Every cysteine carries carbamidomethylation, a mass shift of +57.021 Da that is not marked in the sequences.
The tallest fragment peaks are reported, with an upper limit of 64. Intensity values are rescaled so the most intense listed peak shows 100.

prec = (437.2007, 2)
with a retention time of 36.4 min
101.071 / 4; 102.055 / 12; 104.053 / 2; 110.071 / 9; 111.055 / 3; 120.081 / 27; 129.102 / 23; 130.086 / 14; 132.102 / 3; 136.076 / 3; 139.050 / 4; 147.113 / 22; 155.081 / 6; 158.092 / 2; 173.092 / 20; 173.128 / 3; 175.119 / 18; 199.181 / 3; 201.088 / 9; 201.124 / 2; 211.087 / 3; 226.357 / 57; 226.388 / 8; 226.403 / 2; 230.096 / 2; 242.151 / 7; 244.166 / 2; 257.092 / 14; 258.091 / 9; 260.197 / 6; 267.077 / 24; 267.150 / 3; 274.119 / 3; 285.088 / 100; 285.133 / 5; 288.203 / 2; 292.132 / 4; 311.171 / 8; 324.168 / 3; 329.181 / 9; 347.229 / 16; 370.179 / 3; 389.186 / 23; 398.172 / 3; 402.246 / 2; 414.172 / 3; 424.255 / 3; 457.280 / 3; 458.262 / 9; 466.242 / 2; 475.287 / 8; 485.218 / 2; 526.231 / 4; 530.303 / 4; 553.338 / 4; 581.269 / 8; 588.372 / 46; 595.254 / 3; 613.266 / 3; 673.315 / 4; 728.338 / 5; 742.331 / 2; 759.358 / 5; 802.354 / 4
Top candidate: AEFHPCL
Match probability: 95%
Close rivals: none
Mass error: +2.0 ppm | Share of listed intensity explained: 19% | Bonds covered: 5 of 6 | Observed mass: 872.387 Da | Order not fixed by the main ion series: F3-H4
Annotation: 102.055 imm. E, 110.071 imm. H, 120.081 imm. F, 132.102 y1, 173.092 a2, 201.088 b2, 292.132 y2, 389.186 y3, 485.218 b4, 673.315 y5, 802.354 y6

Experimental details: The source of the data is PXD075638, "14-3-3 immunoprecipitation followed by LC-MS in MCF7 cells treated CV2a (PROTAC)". This one is from Homo sapiens. The study tests whether a molecular glue-based PROTAC (CV2a), linking a 14-3-3/ERα stabilizer to a VHL ligand, stabilizes the 14-3-3/ERα complex in cells. MCF7 cells were treated with vehicle (DMSO) or 10 µM CV2a for 6 or 24 h, and endogenous 14-3-3 was immunoprecipitated and its interactors were profiled by label-free LC-MS/MS. Sample conditions: strain: MCF7; material: cells; extract: pan-14-3-3 immunoprecipitation. Protease: trypsin. Data were collected with HCD fragmentation on Orbitrap Exploris 480.